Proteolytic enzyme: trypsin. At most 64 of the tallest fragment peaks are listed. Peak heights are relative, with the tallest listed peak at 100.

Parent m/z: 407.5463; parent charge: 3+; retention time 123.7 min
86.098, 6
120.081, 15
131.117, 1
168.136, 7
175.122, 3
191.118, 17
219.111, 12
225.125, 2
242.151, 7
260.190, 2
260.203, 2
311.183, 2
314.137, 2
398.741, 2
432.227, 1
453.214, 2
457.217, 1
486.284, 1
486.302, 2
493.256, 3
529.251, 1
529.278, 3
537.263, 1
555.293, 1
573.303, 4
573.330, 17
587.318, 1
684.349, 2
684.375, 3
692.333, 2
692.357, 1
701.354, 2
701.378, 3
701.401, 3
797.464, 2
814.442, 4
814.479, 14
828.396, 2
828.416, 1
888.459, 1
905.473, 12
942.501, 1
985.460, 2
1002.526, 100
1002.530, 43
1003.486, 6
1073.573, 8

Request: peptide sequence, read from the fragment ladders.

Precursor at m/z 407.5463 and 3+, hence neutral mass 1219.617 Da.

y-ion series, C-terminus onward, starting at 19.018 (water plus a proton):
y1 175.122: +156.104 = R
y3 432.227: +257.105 = perhaps A + W, or E + Q (order unknown)
y5 692.333: +260.106 = perhaps L/I + M(+15.99), or P + Y (order unknown)
y7 905.473: +213.140 = perhaps G + R (order unknown)
y8 1002.526: +97.053 = P
y9 1073.573: +71.047 = A
Step from the last y ion to MH+: 147.05 = F

b ions read from the N-terminal end; the starting point is a proton (1.007):
b2 219.111: +218.104 = perhaps A + F (order unknown)
b? 529.278: +310.167 = residues left unassigned
b? 692.357: +163.079 = Y

Given the precursor mass, the b ion at 692.357 and the y ion at 432.227 break bonds that are 97.05 apart: P

Sequence with mass gaps: FAP<213.140>YP<257.105>R.

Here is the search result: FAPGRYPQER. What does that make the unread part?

213.140 Da is GR, whose residues add up to 213.123.
257.105 Da is QE, whose residues add up to 257.101.
Total: 1219.610 Da calculated, 1219.617 Da from the precursor.

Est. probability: 99%
Peak identities: y1 175.12, y3 432.23, y5 692.33, y7 905.47, y8 1002.53, y9 1073.57, y9^2+ 537.26, b2 219.11, b5 529.28, b6 692.36, y7-NH3 888.46, y8-NH3 985.46, y8-NH3^2+ 493.26, a2 191.12, PGR internal 311.18, immonium F 120.08